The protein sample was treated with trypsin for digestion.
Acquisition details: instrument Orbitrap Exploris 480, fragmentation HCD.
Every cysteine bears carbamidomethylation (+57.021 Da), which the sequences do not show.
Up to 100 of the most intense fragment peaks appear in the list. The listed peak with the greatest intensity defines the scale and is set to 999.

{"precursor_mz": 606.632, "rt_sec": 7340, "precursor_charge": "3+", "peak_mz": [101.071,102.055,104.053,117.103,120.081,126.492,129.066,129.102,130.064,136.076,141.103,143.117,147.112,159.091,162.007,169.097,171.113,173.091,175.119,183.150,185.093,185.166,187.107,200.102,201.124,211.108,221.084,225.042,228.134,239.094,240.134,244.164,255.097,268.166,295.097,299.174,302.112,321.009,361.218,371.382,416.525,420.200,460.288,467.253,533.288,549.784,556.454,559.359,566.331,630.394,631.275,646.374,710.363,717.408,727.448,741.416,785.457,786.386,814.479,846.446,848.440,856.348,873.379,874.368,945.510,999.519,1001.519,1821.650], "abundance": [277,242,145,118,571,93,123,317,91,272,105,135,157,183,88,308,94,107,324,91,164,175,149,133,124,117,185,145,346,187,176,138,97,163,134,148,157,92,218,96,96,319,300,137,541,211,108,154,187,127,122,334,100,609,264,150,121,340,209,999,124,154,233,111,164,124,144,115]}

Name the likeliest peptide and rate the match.
1. WDLTDNQVEAILNMR: very high, 99%

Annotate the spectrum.
101.071: immonium Q
102.055: immonium E
104.053: immonium M
159.091: immonium W
175.119: y1
302.112: b2
420.200: y3
533.288: y4
631.275: b5
646.374: y5
717.408: y6
846.446: y7
856.348: b7-NH3
873.379: b7
945.510: y8